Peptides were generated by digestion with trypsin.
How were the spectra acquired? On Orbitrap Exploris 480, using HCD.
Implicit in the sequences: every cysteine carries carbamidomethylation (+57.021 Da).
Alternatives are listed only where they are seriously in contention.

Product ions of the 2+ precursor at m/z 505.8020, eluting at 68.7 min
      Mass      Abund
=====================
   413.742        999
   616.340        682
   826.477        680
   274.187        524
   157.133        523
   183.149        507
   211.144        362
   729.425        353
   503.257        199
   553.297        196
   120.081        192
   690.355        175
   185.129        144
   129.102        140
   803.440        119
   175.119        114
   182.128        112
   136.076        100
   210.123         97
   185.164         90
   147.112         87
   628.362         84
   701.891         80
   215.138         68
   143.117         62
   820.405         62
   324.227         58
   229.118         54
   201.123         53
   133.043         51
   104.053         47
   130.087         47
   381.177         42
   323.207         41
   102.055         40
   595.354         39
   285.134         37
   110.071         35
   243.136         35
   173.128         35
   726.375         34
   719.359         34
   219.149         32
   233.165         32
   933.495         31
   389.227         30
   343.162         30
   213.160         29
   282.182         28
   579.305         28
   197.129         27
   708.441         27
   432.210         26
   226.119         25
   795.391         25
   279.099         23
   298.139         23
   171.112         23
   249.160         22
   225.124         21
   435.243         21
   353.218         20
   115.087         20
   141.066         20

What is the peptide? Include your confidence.
1) AIPLINDVR 0.99

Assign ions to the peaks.
175.119 y1
274.187 y2
503.257 y4
616.340 y5
729.425 y6
826.477 y7
413.742 y7(2+)
185.129 b2
282.182 b3
157.133 a2
183.149 int IP-CO
211.144 int IP
324.227 int IPL
343.162 int IND
553.297 int PLIND

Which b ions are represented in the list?
b2 and b3.